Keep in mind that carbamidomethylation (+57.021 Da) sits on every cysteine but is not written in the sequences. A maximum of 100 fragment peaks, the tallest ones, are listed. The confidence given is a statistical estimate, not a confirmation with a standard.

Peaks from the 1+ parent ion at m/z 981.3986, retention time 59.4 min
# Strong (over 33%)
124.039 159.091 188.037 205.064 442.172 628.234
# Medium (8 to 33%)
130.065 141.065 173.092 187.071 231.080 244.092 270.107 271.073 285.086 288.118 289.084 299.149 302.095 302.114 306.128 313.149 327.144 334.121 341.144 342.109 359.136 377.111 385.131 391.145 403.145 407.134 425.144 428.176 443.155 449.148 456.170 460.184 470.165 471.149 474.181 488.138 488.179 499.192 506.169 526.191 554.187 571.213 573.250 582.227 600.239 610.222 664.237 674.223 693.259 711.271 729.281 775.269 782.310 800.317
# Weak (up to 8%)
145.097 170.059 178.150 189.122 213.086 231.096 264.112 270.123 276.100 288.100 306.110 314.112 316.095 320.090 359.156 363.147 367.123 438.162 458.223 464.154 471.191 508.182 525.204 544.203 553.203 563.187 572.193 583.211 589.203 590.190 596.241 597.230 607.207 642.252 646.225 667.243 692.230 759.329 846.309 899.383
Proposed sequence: GM(ox)WDGETAV
Probability correct: 0.99
Modifications: oxidation on M2
Monoisotopic mass: 980.3909 Da
Matched intensity: 44%
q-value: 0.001
Source protein: Complement C2 (C2, P06681)
Precursor neutral mass: 980.391 Da
Residues whose order the peaks leave open: G1-M2, A8-V9
Matched peaks:
- b2-CH4SO, 141.065
- immonium W, 159.091
- y2, 189.122
- b2, 205.064
- internal GET-H2O, 270.107
- internal GET, 288.118
- internal DGE, 302.095
- b3-CH4SO, 327.144
- internal WDG, 359.136
- internal GETA, 359.156
- a3, 363.147
- b3, 391.145
- internal DGET, 403.145
- b4-CH4SO, 442.172
- internal M(ox)WD, 449.148
- y5-H2O, 458.223
- internal WDGE, 488.179
- b5-CH4SO, 499.192
- b4, 506.169
- b5, 563.187
- y6-H2O, 573.250
- b6-CH4SO, 628.234
- a6, 664.237
- b6-H2O, 674.223
- b6, 692.230
- b7-CH4SO, 729.281
- y7-H2O, 759.329
- b7-H2O, 775.269
- b8-CH4SO, 800.317
- b8-H2O, 846.309

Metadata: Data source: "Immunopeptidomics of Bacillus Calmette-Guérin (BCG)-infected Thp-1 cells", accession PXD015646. Sample conditions: organism: Homo sapiens infected with Mycobacterium bovis BCG; strain: THP-1; material: macrophage-like cells (PMA-differentiated); treatment: infection with BCG-GFP; extract: HLA class I-bound peptides (W6/32 immunoprecipitation); fraction: pooled odd HPLC fractions. The experiment did not involve protease digestion of the sample. Measured on Orbitrap Fusion Lumos.